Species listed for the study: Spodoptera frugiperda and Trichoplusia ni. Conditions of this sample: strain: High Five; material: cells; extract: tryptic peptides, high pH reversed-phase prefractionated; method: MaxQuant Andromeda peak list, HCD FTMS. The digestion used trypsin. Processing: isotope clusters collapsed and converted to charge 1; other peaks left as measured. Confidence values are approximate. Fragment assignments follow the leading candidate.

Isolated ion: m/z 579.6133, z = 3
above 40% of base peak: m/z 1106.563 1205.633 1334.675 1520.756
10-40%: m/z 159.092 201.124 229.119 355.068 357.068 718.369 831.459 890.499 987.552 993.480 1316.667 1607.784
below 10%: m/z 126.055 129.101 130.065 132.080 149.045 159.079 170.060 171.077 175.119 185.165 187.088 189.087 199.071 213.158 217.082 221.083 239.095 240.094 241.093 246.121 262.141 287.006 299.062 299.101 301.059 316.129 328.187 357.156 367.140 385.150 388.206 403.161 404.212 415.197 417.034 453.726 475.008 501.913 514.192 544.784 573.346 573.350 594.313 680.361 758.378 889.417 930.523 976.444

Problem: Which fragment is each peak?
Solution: y1 175.119, y4 573.346, y6++ 388.206, y7++ 453.726, y8 993.480, y9 1106.563, y10 1205.633, y11 1334.675, y12 1520.756, y13 1607.784, b2 217.082, b3 403.161, y6-NH3 758.378, y7-NH3 889.417, y8-NH3 976.444, y9-H2O++ 544.784, y10-H2O++ 594.313, y11-H2O 1316.667, b2-H2O 199.071, b3-H2O 385.150, b4-H2O 514.192, a2 189.087, VL-CO internal 185.165, LS internal 201.124, VL internal 213.158, EV internal 229.119, WE internal 316.129, WEV internal 415.197, Imm-W 159.092

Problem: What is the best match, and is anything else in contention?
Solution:
1. ESWEVLSMSDELRR	0.99

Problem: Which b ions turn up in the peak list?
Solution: b2 and b3.

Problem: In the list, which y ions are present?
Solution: y1, y4, y6, y7, y8, y9, y10, y11, y12 and y13.

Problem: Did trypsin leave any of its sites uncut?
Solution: 1 (after R13).